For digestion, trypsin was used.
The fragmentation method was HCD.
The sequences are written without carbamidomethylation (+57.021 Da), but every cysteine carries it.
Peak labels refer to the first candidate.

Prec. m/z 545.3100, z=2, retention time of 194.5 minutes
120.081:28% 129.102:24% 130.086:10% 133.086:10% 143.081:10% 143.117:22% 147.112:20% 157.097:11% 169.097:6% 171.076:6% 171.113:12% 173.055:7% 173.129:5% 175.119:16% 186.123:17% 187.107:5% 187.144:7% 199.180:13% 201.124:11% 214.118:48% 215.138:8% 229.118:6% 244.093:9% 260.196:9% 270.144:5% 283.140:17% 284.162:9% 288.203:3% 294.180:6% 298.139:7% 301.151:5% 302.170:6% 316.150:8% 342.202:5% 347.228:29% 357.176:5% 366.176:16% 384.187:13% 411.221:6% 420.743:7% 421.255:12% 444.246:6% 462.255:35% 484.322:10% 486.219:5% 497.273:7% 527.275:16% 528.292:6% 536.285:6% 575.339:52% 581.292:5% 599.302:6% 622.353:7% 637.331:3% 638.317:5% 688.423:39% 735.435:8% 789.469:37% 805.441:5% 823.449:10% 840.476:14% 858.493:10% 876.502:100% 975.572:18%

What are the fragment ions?
y1-H2O 129.102
y1-NH3 130.086
y1 147.112
internal VS-H2O 169.097
internal SL-CO 173.129
a2 186.123
internal VS 187.107
internal TL-CO 187.144
internal SL 201.124
b2 214.118
internal TL 215.138
internal ID 229.118
y2 260.196
b3-H2O 283.140
internal STL-H2O 284.162
internal IDS-H2O 298.139
b3 301.151
internal STL 302.170
internal IDS 316.150
internal LID 342.202
y3 347.228
b4-H2O 384.187
y4-H2O 444.246
y4 462.255
b5-H2O 497.273
y5 575.339
y6 688.423
y7 789.469
y8-H2O 858.493
y8 876.502
y9 975.572

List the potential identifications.
(carb)-AVSTLIDSLK (prob. 99%)

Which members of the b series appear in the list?
b2 and b3.

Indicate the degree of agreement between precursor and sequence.
Against the calculated m/z of 545.3111, the error is -2.1 ppm.